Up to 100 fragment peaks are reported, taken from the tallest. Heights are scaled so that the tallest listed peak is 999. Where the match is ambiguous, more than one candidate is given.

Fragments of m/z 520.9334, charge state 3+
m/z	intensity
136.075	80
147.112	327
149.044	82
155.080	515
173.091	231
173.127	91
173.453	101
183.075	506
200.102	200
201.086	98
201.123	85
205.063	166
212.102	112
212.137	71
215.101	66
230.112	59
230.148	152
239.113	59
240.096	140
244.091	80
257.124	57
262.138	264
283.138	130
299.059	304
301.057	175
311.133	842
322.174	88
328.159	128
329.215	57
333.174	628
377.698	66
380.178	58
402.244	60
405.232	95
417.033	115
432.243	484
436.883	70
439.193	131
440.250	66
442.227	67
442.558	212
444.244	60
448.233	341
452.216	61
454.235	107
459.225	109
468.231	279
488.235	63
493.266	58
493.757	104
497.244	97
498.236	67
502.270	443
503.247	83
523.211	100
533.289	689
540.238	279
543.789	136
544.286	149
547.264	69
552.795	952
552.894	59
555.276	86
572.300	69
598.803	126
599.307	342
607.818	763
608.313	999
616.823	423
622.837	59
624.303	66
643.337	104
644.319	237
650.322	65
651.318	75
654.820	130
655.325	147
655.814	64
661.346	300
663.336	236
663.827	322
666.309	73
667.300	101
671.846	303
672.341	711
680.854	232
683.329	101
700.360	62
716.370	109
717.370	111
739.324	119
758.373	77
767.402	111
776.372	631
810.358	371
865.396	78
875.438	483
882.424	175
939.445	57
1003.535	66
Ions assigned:
147.112  y1 +K
262.138  y2 +D
333.174  y3 +A
432.243  y4 +V
533.289  y5 +T
661.346  y6 +Q
776.372  y7 +D
875.438  y8 +V
1003.535  y9 +K
502.270  y9 2+
552.795  y10 2+ +T
616.823  y11 2+ +Q
680.854  y12 2+ +Q
454.235  y12 3+
716.370  y13 2+ +A
201.086  b2 +EA
650.322  b12 2+
643.337  y6-H2O
644.319  y6-NH3
322.174  y6-H2O 2+
380.178  y7-NH3 2+
493.266  y9-H2O 2+
493.757  y9-NH3 2+
543.789  y10-H2O 2+
544.286  y10-NH3 2+
607.818  y11-H2O 2+
608.313  y11-NH3 2+
671.846  y12-H2O 2+
672.341  y12-NH3 2+
183.075  b2-H2O
311.133  b3-H2O
439.193  b4-H2O
540.238  b5-H2O
767.402  b7-H2O
882.424  b8-H2O
173.091  a2
173.127  internal TV-CO
200.102  internal AQ
201.123  internal TV
212.102  internal QT-H2O
212.137  internal TK-H2O
215.101  internal VD
230.112  internal QT
230.148  internal TK
244.091  internal DQ
257.124  internal QQ
328.159  internal AQQ
329.215  internal TKV
444.244  internal TKVD
Proposed peptides:
#1 EAQQTKVDQTVADK (confidence 99%)
Modified residues: none
Elemental formula: C64H109N19O26
Calculated mass: 1559.7791 Da
Precursor error: -0.5 ppm
Share of listed intensity explained: 67%
Cleavages seen: 13 of 13
Protein: Conserved carboxylase domain protein (CLOSTASPAR_05435, C0D837)
Taxon: [Clostridium] asparagiforme
Residues the ladder does not order: none

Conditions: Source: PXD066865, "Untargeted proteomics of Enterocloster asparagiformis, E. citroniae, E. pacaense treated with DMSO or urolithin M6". Enzymatic digestion was performed using trypsin. Note that the instrument was Orbitrap Fusion.